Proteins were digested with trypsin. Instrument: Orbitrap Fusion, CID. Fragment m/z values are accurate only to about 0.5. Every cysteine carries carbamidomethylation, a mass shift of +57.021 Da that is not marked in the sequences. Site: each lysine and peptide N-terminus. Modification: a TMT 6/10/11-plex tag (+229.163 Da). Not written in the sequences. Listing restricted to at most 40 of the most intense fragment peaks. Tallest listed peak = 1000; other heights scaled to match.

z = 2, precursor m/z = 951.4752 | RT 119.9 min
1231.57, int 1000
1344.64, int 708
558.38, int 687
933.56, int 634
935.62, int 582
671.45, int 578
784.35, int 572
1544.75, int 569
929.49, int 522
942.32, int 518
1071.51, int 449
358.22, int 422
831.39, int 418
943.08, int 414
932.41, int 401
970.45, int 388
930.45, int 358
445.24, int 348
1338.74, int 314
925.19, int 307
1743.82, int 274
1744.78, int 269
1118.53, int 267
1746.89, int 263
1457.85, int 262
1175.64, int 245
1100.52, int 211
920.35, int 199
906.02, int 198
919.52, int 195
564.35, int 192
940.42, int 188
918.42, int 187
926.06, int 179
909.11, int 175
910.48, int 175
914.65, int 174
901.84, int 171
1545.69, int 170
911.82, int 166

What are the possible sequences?
QSLLCTWGYSSNTR (99%)

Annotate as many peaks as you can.
ion	m/z
y10	1231.57
y11	1344.64
b3	558.38
b4	671.45
y7	784.35
y13	1544.75
parent-H2O++	942.32
y9	1071.51
b1	358.22
b5	831.39
b6	932.41
y8	970.45
b2	445.24
b9	1338.74
b7	1118.53
y12	1457.85
b8	1175.64
b7-H2O	1100.52
y5	564.35
b6-H2O	914.65
y13 isotope	1545.69

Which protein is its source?
F-box only protein 7 (FBXO7, Q9Y3I1), residues 32 to 45.